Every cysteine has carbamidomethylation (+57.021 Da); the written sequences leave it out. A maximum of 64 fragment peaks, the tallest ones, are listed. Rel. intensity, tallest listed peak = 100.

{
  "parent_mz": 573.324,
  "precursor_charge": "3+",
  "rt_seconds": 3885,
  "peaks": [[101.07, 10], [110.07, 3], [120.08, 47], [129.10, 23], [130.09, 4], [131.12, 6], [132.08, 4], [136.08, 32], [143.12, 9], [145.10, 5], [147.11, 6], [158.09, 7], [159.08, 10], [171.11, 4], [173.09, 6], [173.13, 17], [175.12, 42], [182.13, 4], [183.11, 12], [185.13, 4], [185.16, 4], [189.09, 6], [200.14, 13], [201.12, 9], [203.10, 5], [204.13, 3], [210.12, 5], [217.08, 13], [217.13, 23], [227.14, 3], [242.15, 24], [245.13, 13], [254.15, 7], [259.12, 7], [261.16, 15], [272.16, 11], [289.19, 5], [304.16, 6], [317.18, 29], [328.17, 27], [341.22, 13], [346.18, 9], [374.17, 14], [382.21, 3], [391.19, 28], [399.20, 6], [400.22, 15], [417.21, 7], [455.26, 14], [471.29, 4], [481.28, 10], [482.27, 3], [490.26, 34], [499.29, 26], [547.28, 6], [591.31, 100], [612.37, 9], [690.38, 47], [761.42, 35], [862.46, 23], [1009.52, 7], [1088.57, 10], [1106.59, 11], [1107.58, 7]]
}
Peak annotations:
175.12,y1+ +R
304.16,y2+ +E
391.19,y3+ +S
490.26,y4+ +V
591.31,y5+ +T
690.38,y6+ +V
761.42,y7+ +A
862.46,y8+ +T
1106.59,y10+ +PF
159.08,b2+ +SA
272.16,b3+ +I
400.22,b4+ +Q
499.29,b5+ +V
612.37,b6+ +L
158.09,y1-NH3+
374.17,y3-NH3+
1088.57,y10-H2O+
254.15,b3-H2O+
382.21,b4-H2O+
481.28,b5-H2O+
482.27,b5-NH3+
471.29,a5+
143.12,internal AV-CO
145.10,internal TA-CO
171.11,internal AV
173.09,internal TA
173.13,internal VT-CO
183.11,internal VT-H2O
185.13,internal AI
189.09,internal SE-CO
201.12,internal VT
217.08,internal SE
217.13,internal PF-CO
242.15,internal IQ
245.13,internal PF
328.17,internal PFT-H2O
341.22,internal IQV
346.18,internal PFT
417.21,internal PFTA
101.07,immonium Q
120.08,immonium F
Interpretation: SAIQVLPFTAVTVSER (99%)
PTMs: none | Molecular formula: C77H128N20O24 | Intensity explained: 77% | Backbone bonds with an ion: 13 of 15 | Order not fixed by the main ion series: S1-A2, P7-F8

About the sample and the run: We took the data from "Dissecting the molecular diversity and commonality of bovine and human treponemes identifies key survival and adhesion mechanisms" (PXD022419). Sample conditions: material: cell pellet. The peptides result from digestion with trypsin. Which instrument? Q Exactive.